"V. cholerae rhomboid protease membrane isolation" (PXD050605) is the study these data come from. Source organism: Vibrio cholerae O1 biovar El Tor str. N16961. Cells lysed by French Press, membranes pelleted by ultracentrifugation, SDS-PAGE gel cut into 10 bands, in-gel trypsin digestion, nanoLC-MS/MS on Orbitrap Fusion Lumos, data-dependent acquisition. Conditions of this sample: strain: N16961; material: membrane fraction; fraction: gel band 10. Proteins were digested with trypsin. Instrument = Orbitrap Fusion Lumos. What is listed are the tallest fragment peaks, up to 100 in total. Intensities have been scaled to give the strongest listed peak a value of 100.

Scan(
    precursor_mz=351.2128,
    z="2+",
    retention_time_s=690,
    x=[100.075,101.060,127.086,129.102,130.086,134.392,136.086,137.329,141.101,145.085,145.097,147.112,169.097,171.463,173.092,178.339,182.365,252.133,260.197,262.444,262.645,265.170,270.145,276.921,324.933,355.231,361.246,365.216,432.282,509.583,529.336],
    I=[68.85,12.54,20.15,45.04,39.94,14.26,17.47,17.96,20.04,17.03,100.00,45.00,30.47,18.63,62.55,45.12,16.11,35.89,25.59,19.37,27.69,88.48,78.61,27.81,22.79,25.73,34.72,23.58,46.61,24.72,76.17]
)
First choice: ATPATIK, 0.99
Modified residues: none; Elemental formula: C31H56N8O10; Monoisotopic mass: 700.4119 Da; Explained intensity: 63%; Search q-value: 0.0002; From protein: Glycine cleavage system transcriptional repressor (VC_1249, Q9KSK7); Taxon: Vibrio cholerae; Measured neutral mass: 700.411 Da; Order taken from the database: A1-T2
Labelled peaks: 145.097 -> a2+, 265.170 -> y5++, 270.145 -> b3+, 529.336 -> y5+, 173.092 -> b2+, 432.282 -> y4+, 129.102 -> y1-H2O+, 147.112 -> y1+, 130.086 -> y1-NH3+, 252.133 -> b3-H2O+, 361.246 -> y3+, 169.097 -> internal-PA, 260.197 -> y2+, 141.101 -> internal-PA-CO